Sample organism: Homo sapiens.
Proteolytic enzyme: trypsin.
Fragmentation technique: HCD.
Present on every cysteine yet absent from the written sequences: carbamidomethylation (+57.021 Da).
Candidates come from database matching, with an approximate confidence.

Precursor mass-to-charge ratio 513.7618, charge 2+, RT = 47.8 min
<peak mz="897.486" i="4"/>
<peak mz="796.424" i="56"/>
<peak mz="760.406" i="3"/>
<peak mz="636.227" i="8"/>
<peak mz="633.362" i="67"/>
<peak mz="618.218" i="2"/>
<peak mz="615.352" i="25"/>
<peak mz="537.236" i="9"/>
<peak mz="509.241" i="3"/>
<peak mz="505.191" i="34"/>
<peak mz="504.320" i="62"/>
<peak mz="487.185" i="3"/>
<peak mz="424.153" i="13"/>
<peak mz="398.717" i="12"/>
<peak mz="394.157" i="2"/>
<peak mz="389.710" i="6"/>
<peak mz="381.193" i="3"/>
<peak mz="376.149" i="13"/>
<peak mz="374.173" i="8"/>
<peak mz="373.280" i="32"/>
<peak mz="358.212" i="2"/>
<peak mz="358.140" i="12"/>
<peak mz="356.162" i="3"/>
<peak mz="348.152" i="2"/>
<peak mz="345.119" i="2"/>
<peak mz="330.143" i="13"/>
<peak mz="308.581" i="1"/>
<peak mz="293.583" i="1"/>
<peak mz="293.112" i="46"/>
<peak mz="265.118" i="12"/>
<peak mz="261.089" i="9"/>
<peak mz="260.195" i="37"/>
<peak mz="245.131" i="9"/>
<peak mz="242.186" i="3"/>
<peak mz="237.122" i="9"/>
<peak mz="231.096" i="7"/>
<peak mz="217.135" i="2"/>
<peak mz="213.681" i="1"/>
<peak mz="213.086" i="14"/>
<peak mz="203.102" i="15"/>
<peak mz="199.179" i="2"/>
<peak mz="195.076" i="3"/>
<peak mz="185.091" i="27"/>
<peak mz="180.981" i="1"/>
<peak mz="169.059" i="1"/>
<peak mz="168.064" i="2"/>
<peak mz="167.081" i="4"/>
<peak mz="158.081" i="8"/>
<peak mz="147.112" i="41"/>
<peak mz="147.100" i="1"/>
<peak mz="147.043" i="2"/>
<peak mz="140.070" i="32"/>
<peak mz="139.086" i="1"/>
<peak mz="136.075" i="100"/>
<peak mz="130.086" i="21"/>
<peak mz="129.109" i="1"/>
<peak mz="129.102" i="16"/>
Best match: ETYEMLLK
Confidence: almost certain, 99%
Mods: none
Molecular formula: C46H75N9O15S
Calculated monoisotopic mass: 1025.5103 Da
Error: -1.3 ppm
Bond coverage: 6 of 7
From protein: Tumor protein 63 (TP63, Q9H3D4)
Residues: 409-416
Taxon: Homo sapiens
Measured neutral mass: 1025.509 Da
Fragment annotation:
- 129.10: y1-H2O
- 130.09: y1-NH3
- 136.08: imm(Y)
- 147.11: y1
- 203.10: a2
- 213.09: b2-H2O
- 217.14: ML-CO internal
- 231.10: b2
- 237.12: TY-CO internal
- 242.19: y2-H2O
- 245.13: ML internal
- 260.20: y2
- 261.09: EM internal
- 265.12: TY internal
- 293.11: YE internal
- 356.16: EML-H2O internal
- 358.21: MLL internal
- 373.28: y3
- 374.17: EML internal
- 376.15: b3-H2O
- 389.71: y6-H2O++
- 394.16: b3
- 398.72: y6++
- 424.15: YEM internal
- 504.32: y4
- 505.19: b4-H2O
- 537.24: YEML internal
- 615.35: y5-H2O
- 633.36: y5
- 636.23: b5-H2O
- 796.42: y6